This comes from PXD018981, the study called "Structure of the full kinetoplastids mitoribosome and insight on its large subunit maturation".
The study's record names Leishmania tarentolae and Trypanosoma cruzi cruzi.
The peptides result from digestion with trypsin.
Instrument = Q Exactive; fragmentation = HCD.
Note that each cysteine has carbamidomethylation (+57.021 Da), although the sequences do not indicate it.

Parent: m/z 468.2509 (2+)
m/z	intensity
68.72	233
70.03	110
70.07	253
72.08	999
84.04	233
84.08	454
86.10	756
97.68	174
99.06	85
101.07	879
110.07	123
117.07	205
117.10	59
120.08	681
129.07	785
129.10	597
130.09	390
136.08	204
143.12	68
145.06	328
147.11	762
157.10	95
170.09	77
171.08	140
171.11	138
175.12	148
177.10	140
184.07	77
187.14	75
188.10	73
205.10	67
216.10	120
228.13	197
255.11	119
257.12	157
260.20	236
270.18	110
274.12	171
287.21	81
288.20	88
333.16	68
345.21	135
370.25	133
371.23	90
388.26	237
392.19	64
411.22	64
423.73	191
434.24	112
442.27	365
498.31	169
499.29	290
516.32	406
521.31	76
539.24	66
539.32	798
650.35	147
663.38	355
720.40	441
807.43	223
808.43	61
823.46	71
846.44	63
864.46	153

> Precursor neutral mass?
(m/z − 1.00728) × 2 = 934.487 Da.

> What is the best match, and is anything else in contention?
{"AGSGFQQLK": "confident, 99%"}

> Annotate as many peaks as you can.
[(147.11, "y1"), (260.20, "y2"), (388.26, "y3"), (516.32, "y4"), (663.38, "y5"), (720.40, "y6"), (807.43, "y7"), (864.46, "y8"), (129.07, "b2"), (216.10, "b3"), (129.10, "y1-H2O"), (130.09, "y1-NH3"), (370.25, "y3-H2O"), (371.23, "y3-NH3"), (498.31, "y4-H2O"), (499.29, "y4-NH3"), (846.44, "y8-H2O"), (423.73, "y8-H2O(2+)"), (255.11, "b4-H2O"), (101.07, "a2"), (188.10, "a3"), (117.07, "int(GS-CO)"), (145.06, "int(GS)"), (177.10, "int(GF-CO)"), (205.10, "int(GF)"), (257.12, "int(QQ)"), (333.16, "int(GFQ)"), (84.04, "immonium Q-NH3"), (84.08, "immonium K-NH3"), (86.10, "immonium L/I"), (120.08, "immonium F")]
Likely co-fragmented peptide: LGVQPPPTK (2+), giving b2 171.11, b3 270.18, y3 345.21, y4 442.27, y5 539.32, y8 823.46